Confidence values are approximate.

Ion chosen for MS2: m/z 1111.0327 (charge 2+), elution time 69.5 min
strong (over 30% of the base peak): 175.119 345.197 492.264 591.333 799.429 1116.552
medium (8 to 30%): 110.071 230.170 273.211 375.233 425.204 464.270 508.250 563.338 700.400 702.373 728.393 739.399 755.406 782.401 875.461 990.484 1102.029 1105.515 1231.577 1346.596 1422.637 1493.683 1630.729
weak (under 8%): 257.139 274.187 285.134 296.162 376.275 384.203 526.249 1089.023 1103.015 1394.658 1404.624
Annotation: y1 = 175.119, y2 = 274.187, y3 = 375.233, y6 = 702.373, y7 = 799.429, y9++ = 508.250, y10 = 1116.552, y11 = 1231.577, y12 = 1346.596, y13 = 1493.683, y14 = 1630.729, b1 = 345.197, b2 = 492.264, b3 = 591.333, b4 = 728.393, b5 = 875.461, b6 = 990.484, b7 = 1105.515, b10 = 1422.637, y7-NH3 = 782.401, b10-H2O = 1404.624, a2 = 464.270, a3 = 563.338, a4 = 700.400, precursor-H2O++ = 1102.029, internal HF-CO = 257.139, internal HF = 285.134, internal PPT = 296.162, internal FVH = 384.203, internal EPPT = 425.204, internal PPTET = 526.249, immonium H = 110.071, whole tag = 230.170
Rank 1: [+229.1629]-DFVHFDDTSEPPTETVR 99%
Mass error: -1.3 ppm; Matched intensity: 93%; Cleavages seen: 13 of 16; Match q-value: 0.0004; Source protein: Alpha-2-macroglobulin (A2M, Q7SIH1); Precursor neutral mass: 2220.051 Da

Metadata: Sample species: Bos taurus. Proteolysis: trypsin. Spectra were acquired on Q Exactive Plus.